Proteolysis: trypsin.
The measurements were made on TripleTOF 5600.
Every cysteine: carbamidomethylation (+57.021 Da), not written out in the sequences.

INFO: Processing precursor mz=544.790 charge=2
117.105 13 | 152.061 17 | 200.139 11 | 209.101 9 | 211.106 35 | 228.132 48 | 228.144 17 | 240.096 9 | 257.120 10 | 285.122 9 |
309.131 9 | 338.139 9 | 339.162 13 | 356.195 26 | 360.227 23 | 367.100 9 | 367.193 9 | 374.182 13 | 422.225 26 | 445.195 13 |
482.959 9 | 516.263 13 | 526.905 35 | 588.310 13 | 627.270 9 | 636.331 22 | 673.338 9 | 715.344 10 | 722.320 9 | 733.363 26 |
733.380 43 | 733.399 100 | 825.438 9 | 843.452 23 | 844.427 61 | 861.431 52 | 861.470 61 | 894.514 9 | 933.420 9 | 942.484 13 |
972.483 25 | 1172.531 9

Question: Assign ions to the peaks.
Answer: y4 = 360.227 | y6 = 636.331 | y7 = 733.380 | y7²⁺ = 367.193 | y8 = 861.431 | b2 = 228.132 | b3 = 356.195 | b9 = 942.484 | y8-H2O = 843.452 | y8-NH3 = 844.427 | y8-H2O²⁺ = 422.225 | y9-NH3 = 972.483 | b2-NH3 = 211.106 | b3-NH3 = 339.162 | a2 = 200.139 | int. QQ = 257.120

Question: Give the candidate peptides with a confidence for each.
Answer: VQQPEFAAAK, 0.99

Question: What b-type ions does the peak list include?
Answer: b2, b3 and b9.

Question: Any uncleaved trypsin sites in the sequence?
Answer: Missed cleavages: none.

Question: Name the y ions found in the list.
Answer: y4, y6, y7 and y8.

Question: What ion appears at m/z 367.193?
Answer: The signal at m/z 367.193 is annotated y7²⁺: the last 7 residues (PEFAAAK), charge 2+.